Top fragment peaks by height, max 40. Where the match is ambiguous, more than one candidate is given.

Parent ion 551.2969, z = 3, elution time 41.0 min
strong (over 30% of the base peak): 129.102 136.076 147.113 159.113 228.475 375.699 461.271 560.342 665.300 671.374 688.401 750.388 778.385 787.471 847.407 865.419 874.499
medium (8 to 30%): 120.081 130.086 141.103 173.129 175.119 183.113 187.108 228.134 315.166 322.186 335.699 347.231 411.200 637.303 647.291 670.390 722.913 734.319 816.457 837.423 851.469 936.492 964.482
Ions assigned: y1-H2O = 129.102, y1-NH3 = 130.086, imm Y = 136.076, y1 = 147.113, internal-SV-CO = 159.113, internal-SV = 187.108, internal-VQ = 228.134, internal-SVQ = 315.166, y6-H2O²⁺ = 335.699, y3 = 347.231, y4 = 461.271, y5 = 560.342, a7 = 637.303, b7-H2O = 647.291, b7 = 665.300, y6-H2O = 670.390, y6-NH3 = 671.374, y6 = 688.401, a8 = 750.388, b8 = 778.385, y7 = 787.471, a9 = 837.423, b9-H2O = 847.407, b9 = 865.419, y8 = 874.499, a10 = 936.492, b10 = 964.482
Possible sequences: {"GSYRGGSISVQVNSIK": "99%"}
Chemical formula: C70H118N22O24
Monoisotopic mass: 1650.8689 Da
Precursor error: -0.0 ppm
Intensity explained: 79%
Bonds covered: 8 of 15
Protein match: Nucleolar and coiled-body phosphoprotein 1 (NOLC1, Q14978)
Protein positions: 680-695
Organism: Homo sapiens
Precursor neutral mass: 1650.869 Da
Order taken from the database: G1-S7, S14-I15

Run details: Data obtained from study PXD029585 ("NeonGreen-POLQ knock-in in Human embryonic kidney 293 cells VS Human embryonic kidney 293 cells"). The sample was sourced from Homo sapiens. Recorded for this sample: strain: HEK-293T; material: nuclear extract; extract: mNeonGreen-Trap immunoprecipitation. The protease here was trypsin. MS instrument: Orbitrap Exploris 480 | fragmentation: HCD.